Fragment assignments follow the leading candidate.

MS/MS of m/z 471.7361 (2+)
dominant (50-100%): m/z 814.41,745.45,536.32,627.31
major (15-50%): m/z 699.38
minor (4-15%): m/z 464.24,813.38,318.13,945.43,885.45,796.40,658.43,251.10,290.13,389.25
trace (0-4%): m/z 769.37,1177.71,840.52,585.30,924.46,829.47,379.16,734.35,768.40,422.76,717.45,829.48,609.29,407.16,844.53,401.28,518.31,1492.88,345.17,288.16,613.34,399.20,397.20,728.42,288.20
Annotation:
ion	m/z
y2+ +K(hib)R	389.25
y3+ +F	536.32
y4+ +Y	699.38
y5+ +D	814.41
y6+ +A	885.45
b4+	407.16
y3-H2O+	518.31
y5-H2O+	796.40
a4+	379.16
Candidate: GADYFK(hib)R (confidence 90%)
Formula: C43H63N11O13
Calculated mass: 941.4607 Da
Precursor error: -3.2 ppm
Matched intensity: 44%
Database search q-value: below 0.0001
Protein's organism: Mus musculus

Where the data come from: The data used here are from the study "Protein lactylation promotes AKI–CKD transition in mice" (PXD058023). organism=Mus musculus. The study asks whether protein lactylation drives the transition from acute kidney injury to chronic kidney disease in mice. Severe and moderate ischemic AKI models (35 or 25 min bilateral renal ischemia) were compared, and the lactylome of kidney tissue was profiled over time after injury. Recorded for this sample: material: kidney. Protease used: trypsin. The spectra were recorded on timsTOF Pro. Note that fragments of known charge are reported as if singly charged.